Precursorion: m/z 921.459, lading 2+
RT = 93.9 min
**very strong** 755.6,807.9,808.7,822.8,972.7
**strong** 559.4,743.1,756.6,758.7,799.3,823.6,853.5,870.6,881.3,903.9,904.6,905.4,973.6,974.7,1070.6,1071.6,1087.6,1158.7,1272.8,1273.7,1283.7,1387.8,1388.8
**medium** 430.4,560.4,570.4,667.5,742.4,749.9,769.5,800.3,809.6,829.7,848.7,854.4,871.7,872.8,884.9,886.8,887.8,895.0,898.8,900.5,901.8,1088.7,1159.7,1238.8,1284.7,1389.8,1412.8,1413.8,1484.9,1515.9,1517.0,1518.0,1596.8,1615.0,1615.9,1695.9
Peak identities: 755.6 [y7]; 972.7 [y9]; 807.9 [y14(2+)]; 756.6 [y7 M+1]; 559.4 [y5]; 758.7 [y13(2+)]; 973.6 [y9 M+1]; 1387.8 [y12]; 1087.6 [b9]; 1272.8 [y11]; 853.5 [b7-NH3]; 1070.6 [b9-NH3]; 1283.7 [b11]; 1158.7 [y10]; 1388.8 [y12 M+1]; 870.6 [b7]; 1273.7 [y11 M+1]; 1071.6 [b9-NH3 M+1]; 1088.7 [b9 M+1]; 430.4 [y4]; 1596.8 [b14]; 854.4 [b7-NH3 M+1]; 1615.0 [y14]; 871.7 [b7 M+1]; 1515.9 [y13]; 1159.7 [y10 M+1]; 1695.9 [b15]; 1413.8 [b12 M+1]; 560.4 [y5 M+1]; 1412.8 [b12]; 667.5 [b6-NH3]; 1615.9 [y14 M+1]; 1284.7 [b11 M+1]; 570.4 [b5]
Possible identities:
  VQVQDNE(cam)GC(cam)PVEALVK [fairly high, 90%]
Modifications: carbamidomethylation on E7 and carbamidomethylation on C9
Monoisotopic mass: 1840.8989 Da
Backbone bonds with an ion: 11 of 15
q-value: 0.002
Organism: Homo sapiens

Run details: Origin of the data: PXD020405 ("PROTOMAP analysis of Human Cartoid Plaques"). Sample from Homo sapiens. Experimental condition: material: carotid atherosclerotic plaque tissue; clinical group: carotid atherosclerosis; method: SDS-PAGE in-gel tryptic digest, label-free LC-MS/MS; fraction: gel band 1. Enzyme used for proteolysis: trypsin. Frag. method: CID. Fragments were measured at unit resolution, so match them within 0.5 m/z.